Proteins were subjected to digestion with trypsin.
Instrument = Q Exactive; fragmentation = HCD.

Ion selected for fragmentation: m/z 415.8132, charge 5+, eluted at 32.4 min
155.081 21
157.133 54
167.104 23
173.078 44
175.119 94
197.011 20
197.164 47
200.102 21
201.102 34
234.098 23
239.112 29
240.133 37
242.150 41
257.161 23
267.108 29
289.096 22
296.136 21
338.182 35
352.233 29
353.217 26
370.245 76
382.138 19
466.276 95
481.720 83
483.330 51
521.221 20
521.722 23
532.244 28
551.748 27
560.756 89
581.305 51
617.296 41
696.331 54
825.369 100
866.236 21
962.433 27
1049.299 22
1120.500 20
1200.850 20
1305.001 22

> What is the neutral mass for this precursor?
Multiplying (m/z − 1.00728) by 5 gives a neutral mass of 2074.030 Da.

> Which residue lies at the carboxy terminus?
R, that is, arginine.

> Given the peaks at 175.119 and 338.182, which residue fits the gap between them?
The interval measures 163.063 and matches tyrosine (Y), residue mass 163.063.

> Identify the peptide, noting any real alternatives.
KQLLC(+57.02)GAAIGTHEDDKYR (0.99)

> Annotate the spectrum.
175.119,y1
200.102,GAA internal
239.112,TH internal
240.133,b2-NH3
242.150,QL internal
257.161,b2
267.108,HE internal
289.096,C(+57.02)GA internal
296.136,GTH internal
338.182,y2
352.233,b3-H2O
353.217,b3-NH3
370.245,b3
382.138,HED internal
466.276,y3
481.720,y7 2+
483.330,b4
532.244,y8 2+
551.748,y9-H2O 2+
560.756,y9 2+
581.305,y4
617.296,y10 2+
696.331,y5
825.369,y6
962.433,y7
1120.500,y9

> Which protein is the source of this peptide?
Inosine-5'-monophosphate dehydrogenase 2 (IMPDH2, P12268), residues 242 to 259.

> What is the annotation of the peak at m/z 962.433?
That peak, m/z 962.433, is y7: the last 7 residues (HEDDKYR), charge 1+.